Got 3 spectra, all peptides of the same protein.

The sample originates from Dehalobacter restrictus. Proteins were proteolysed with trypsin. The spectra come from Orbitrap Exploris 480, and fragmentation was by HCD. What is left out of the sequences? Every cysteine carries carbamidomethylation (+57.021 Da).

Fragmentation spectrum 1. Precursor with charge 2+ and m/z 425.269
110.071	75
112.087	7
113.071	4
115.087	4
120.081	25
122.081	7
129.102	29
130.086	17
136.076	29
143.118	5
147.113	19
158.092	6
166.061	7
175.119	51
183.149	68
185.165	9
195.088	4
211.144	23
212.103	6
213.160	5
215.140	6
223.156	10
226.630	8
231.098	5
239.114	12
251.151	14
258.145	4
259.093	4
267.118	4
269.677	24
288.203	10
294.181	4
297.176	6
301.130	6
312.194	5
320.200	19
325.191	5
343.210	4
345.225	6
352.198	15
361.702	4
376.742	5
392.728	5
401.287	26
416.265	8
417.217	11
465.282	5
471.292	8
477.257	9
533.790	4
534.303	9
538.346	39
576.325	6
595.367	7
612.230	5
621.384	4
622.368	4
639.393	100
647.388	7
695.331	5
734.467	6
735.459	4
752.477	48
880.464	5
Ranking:
#1 PLTHIIR - 99%
Matched peaks: 175.119: y1, 288.203: y2, 401.287: y3, 538.346: y4, 269.677: y4^2, 639.393: y5, 320.200: y5^2, 752.477: y6, 376.742: y6^2, 211.144: b2, 312.194: b3, 158.092: y1-NH3, 621.384: y5-H2O, 622.368: y5-NH3, 734.467: y6-H2O, 294.181: b3-H2O, 183.149: a2, 416.265: parent-H2O^2, 215.140: int LT, 223.156: int HI-CO, 239.114: int TH, 251.151: int HI, 352.198: int LTH, 465.282: int LTHI, 110.071: imm H, 112.087: imm R-NH3

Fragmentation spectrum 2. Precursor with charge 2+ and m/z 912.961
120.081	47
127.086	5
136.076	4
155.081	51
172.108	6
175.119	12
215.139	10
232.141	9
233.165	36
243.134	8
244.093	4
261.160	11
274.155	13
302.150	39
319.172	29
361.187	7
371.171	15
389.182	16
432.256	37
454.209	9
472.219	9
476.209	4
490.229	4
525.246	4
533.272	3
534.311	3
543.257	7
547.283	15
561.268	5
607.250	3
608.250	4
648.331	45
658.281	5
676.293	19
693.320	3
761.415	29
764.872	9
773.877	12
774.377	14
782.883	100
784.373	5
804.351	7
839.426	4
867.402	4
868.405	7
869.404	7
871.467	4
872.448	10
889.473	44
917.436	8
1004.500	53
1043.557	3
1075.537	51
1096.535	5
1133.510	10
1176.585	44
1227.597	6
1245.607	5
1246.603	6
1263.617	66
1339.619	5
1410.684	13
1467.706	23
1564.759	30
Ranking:
#1 FLPGFSTADQITDISGR - 99%
Matched peaks: 175.119: y1, 232.141: y2, 319.172: y3, 432.256: y4, 547.283: y5, 648.331: y6, 761.415: y7, 889.473: y8, 1004.500: y9, 1075.537: y10, 1176.585: y11, 1263.617: y12, 1410.684: y13, 1467.706: y14, 1564.759: y15, 782.883: y15^2, 839.426: y16^2, 261.160: b2, 871.467: y8-H2O, 872.448: y8-NH3, 1245.607: y12-H2O, 773.877: y15-H2O^2, 774.377: y15-NH3^2, 233.165: a2, 127.086: int PG-CO, 155.081: int PG, 215.139: int IT, 244.093: int DQ, 302.150: int PGF, 389.182: int PGFS, 490.229: int PGFST, 561.268: int PGFSTA, 120.081: imm F, 1246.603: y12-H2O+i

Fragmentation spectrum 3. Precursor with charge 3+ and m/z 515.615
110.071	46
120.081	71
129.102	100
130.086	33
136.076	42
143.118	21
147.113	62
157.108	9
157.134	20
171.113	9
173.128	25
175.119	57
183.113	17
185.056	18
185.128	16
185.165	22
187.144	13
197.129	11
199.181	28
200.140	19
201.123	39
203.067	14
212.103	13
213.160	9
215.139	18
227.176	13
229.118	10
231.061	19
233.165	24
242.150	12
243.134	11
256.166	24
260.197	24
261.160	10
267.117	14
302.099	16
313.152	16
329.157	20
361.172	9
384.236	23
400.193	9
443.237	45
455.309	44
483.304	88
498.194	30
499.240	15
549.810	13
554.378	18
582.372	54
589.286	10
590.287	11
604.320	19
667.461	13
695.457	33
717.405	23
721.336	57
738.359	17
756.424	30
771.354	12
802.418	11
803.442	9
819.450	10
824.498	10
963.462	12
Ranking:
#1 RLNVVLEPNTMMK - 99%
Matched peaks: 147.113: y1, 721.336: y6, 361.172: y6^2, 963.462: y8, 384.236: b3, 483.304: b4, 582.372: b5, 695.457: b6, 824.498: b7, 129.102: y1-H2O, 130.086: y1-NH3, 455.309: a4, 554.378: a5, 667.461: a6, 313.152: int PNT

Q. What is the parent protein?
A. Chemotaxis protein CheA (GQ588_11660, A0A857DPU8).

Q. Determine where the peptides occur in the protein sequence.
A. RLNVVLEPNTMMK (177-189), PLTHIIR (418-424), FLPGFSTADQITDISGR (501-517).

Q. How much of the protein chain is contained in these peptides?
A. 5% of the protein: 37 of 693 residues.